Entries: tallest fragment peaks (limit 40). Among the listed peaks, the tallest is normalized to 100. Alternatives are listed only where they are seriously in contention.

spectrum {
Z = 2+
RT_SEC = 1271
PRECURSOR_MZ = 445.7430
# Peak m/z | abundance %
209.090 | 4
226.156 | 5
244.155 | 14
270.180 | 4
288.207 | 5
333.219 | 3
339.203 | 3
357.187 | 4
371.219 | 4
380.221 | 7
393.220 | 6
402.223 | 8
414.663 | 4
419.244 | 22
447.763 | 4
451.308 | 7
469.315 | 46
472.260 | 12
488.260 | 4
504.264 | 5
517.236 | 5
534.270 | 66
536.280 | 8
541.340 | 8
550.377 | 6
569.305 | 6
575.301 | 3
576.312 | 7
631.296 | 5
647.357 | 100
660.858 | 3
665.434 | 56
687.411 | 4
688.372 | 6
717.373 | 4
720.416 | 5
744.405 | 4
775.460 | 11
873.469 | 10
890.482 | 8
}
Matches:
  DKIDMLR [0.99]
Precursor error: +2.6 ppm
Neutral mass: 889.471 Da
Order not fixed by the main ion series: L6-R7
Fragment annotation: 288.207 [y2], 339.203 [b3-H2O], 402.223 [y3-NH3], 419.244 [y3], 517.236 [y4-NH3], 534.270 [y4], 647.357 [y5], 775.460 [y6], 890.482 [precursor]

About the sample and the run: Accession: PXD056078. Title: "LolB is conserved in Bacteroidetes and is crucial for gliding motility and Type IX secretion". The material is from Flavobacterium johnsoniae. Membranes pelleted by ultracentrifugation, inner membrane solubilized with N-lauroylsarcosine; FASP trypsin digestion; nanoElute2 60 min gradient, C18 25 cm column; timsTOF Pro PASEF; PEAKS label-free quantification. Protein digestion was performed with trypsin. Measurements were performed with timsTOF Pro as the instrument.